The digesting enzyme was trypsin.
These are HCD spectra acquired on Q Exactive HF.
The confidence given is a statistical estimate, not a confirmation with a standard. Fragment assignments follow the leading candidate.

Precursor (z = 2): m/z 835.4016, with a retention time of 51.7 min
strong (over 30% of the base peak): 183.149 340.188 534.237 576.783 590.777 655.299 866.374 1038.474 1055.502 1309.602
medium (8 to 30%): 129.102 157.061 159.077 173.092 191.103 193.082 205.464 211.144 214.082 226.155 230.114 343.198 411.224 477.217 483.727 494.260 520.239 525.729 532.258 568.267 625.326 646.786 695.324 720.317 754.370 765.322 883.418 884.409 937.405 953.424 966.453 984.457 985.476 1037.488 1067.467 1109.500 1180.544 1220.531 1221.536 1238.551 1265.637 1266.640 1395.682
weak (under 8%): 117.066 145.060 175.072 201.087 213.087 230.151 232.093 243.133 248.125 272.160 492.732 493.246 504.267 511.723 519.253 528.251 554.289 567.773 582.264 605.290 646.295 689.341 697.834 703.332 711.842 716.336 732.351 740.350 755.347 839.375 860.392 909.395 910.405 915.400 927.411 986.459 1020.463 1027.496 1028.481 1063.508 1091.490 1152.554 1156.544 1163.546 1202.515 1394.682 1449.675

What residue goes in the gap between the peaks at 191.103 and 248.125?
With a residue mass of 57.021, glycine (G) matches the gap of 57.022.

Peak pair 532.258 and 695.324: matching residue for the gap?
The gap is 163.066, which matches tyrosine (Y), residue mass 163.063.

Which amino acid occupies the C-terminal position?
A (alanine).

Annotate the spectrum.
y2+ = 191.103; y3+ = 248.125; b2+ = 159.077; b5+ = 532.258; b6+ = 695.324; b8+ = 839.375; b9+ = 953.424; b9++ = 477.217; b10+ = 1067.467; b10++ = 534.237; b11+ = 1180.544; b11++ = 590.777; b12+ = 1309.602; b12++ = 655.299; b13++ = 711.842; b14++ = 740.350; y2-H2O+ = 173.092; y3-H2O+ = 230.114; y4-H2O+ = 343.198; y13-H2O++ = 697.834; b10-NH3++ = 525.729; b11-NH3++ = 582.264; b12-H2O++ = 646.295; b12-NH3++ = 646.786; b13-NH3++ = 703.332; a3+ = 230.151; a5+ = 504.267; a11+ = 1152.554; int. LGT = 272.160

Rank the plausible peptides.
TGVHHYSGNNIELGTA (99%)

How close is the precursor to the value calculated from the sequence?
The m/z calculates to 835.4001, so the error is +1.8 ppm.

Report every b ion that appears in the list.
b2, b5, b6, b8, b9, b10, b11, b12, b13 and b14.

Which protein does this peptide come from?
Large ribosomal subunit protein eL30 (RPL30, P62888), residues 69 to 84.